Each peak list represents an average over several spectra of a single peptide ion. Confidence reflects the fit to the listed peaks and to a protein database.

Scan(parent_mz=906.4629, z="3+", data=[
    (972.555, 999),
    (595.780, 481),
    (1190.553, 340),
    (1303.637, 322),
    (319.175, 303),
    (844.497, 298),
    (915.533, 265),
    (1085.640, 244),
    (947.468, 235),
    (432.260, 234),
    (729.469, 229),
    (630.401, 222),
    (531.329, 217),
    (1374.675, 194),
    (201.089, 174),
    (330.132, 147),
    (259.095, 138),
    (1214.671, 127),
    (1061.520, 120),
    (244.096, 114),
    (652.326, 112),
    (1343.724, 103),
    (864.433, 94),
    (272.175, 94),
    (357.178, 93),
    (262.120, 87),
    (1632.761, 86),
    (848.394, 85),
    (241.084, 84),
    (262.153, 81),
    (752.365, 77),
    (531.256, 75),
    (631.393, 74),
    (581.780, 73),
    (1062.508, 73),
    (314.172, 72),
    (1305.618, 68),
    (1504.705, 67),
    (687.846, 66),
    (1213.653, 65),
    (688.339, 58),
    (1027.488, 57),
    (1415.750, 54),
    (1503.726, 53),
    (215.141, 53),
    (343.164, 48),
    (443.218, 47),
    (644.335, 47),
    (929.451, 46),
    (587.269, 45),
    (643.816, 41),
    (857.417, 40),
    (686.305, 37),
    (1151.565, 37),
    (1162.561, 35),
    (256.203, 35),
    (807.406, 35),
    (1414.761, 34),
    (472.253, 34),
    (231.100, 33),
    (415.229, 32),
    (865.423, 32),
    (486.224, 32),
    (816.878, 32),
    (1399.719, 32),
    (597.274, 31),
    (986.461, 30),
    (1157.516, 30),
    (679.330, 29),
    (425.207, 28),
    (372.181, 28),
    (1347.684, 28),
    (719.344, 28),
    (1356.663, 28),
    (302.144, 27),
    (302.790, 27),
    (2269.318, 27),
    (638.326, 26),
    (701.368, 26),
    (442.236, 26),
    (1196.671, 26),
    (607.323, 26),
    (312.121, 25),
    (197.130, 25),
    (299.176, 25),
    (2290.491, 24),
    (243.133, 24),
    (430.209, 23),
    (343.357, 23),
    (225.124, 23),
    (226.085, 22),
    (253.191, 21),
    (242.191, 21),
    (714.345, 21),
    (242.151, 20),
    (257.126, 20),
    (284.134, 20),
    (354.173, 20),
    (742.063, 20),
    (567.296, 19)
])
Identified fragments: 262.15: y2; 319.18: y3; 432.26: y4; 531.33: y5; 630.40: y6; 729.47: y7; 844.50: y8; 915.53: y9; 972.56: y10; 1085.64: y11; 1214.67: y12; 1343.72: y13; 1414.76: y14; 262.12: b2; 719.34: b6; 848.39: b7; 947.47: b8; 1061.52: b9; 531.26: b9^2+; 1190.55: b10; 595.78: b10^2+; 1303.64: b11; 652.33: b11^2+; 1374.68: b12; 687.85: b12^2+; 1503.73: b13; 752.37: b13^2+; 1632.76: b14; 816.88: b14^2+; 302.14: y3-NH3; 415.23: y4-NH3; 1196.67: y12-H2O; 430.21: b4-H2O; 929.45: b8-H2O; 587.27: b10-NH3^2+; 643.82: b11-NH3^2+; 1356.66: b12-H2O; 679.33: b12-NH3^2+; 864.43: b15-H2O^2+; 986.46: b18-NH3^2+; 1162.56: a10; 201.09: AE internal; 215.14: EL-CO internal; 225.12: EL-H2O internal; 226.09: NE-H2O internal; 231.10: EE-CO internal; 241.08: EE-H2O internal; 242.15: LGA internal; 243.13: EL internal; 244.10: NE internal; 259.10: EE internal; 312.12: AEE-H2O internal; 314.17: ELA internal; 330.13: AEE internal; 343.16: EVN internal; 354.17: EEL-H2O internal; 357.18: NEL internal; 372.18: EEL internal; 443.22: ELAE internal; 631.39: y6 iso1; 688.34: b12^2+ iso1; 1062.51: b9 iso1; 1415.75: y14 iso1; 1504.71: b13 iso1
Peptide: (+57.02)-FGSVRDEVNELAEELGADVVVIGSR
Reliability: 95%
Modifications: carbamidomethylation on the N-terminus
Bond coverage: 19 of 24
Source protein: Universal stress protein UP12 (uspG, P39177)
Location: 90-114
Species: Escherichia coli
Residues the ladder does not order: F1-G2, S3-D6, S24-R25

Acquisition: The origin of the sample is Escherichia coli. The experiment used HCD for fragmentation.